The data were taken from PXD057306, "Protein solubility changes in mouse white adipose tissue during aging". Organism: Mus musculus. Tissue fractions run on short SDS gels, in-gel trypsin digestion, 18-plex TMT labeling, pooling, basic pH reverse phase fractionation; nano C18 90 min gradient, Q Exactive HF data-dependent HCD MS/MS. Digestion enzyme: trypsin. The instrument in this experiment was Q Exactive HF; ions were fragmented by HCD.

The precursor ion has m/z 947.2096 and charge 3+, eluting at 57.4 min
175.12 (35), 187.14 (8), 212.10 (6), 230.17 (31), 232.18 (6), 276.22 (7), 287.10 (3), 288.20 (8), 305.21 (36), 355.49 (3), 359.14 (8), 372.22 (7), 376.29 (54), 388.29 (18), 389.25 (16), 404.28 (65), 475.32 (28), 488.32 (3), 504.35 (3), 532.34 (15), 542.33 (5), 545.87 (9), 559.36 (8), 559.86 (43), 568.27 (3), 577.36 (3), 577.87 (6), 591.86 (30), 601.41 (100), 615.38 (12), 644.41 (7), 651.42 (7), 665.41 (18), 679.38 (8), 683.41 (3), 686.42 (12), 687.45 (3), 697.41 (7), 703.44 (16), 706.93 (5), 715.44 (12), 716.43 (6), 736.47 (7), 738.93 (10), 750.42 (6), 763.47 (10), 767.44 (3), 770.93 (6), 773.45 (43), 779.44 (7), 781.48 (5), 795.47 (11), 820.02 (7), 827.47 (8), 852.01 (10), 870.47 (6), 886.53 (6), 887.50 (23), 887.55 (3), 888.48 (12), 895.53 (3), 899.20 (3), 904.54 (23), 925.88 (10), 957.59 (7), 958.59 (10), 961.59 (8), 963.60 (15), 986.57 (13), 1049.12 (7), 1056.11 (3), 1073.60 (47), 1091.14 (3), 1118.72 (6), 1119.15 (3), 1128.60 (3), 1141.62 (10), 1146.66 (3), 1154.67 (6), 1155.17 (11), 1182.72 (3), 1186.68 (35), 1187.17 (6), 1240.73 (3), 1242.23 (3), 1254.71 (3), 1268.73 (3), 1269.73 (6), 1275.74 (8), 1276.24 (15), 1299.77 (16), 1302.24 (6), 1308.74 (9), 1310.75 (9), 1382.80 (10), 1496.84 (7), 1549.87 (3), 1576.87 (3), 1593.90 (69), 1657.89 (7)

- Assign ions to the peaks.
  175.12  y1 +R
288.20  y2 +I
389.25  y3 +T
488.32  y4 +V
601.41  y5 +L
716.43  y6 +D
773.45  y7 +G
887.50  y8 +N
986.57  y9 +V
1073.60  y10 +S
1186.68  y11 +I
1299.77  y12 +I
1657.89  y15 +PNM(ox)
404.28  b1 +(tmtpro)-V
475.32  b2 +A
532.34  b3 +G
679.38  b4 +M(ox)
750.42  b5 +A
1182.72  b6 +K(tmtpro)
591.86  b6(2+)
697.41  b8(2+) +PN
770.93  b9(2+) +M(ox)
827.47  b10(2+) +I
372.22  y3-NH3
870.47  y8-NH3
1382.80  y13-CH4SO
1496.84  y14-CH4SO
1593.90  y15-CH4SO
615.38  b4-CH4SO
686.42  b5-CH4SO
1118.72  b6-CH4SO
376.29  a1
504.35  a3
925.88  precursor-CH4SO(3+)
212.10  PN internal
287.10  NGD internal
359.14  PNM(ox) internal
644.41  K(tmtpro)PN internal
715.44  AK(tmtpro)PN internal
305.21  tag ion

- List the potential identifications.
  {"(tmtpro)-VAGM(ox)AK(tmtpro)PNM(ox)IISVNGDLVTIR": "99%"}

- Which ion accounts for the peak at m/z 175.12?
  m/z: 175.12 | Ion: y1 | Description: the last residue (R), charge 1+

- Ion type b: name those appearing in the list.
  b1, b2, b3, b4, b5, b6, b8, b9 and b10.

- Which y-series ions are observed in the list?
  y1, y2, y3, y4, y5, y6, y7, y8, y9, y10, y11, y12 and y15.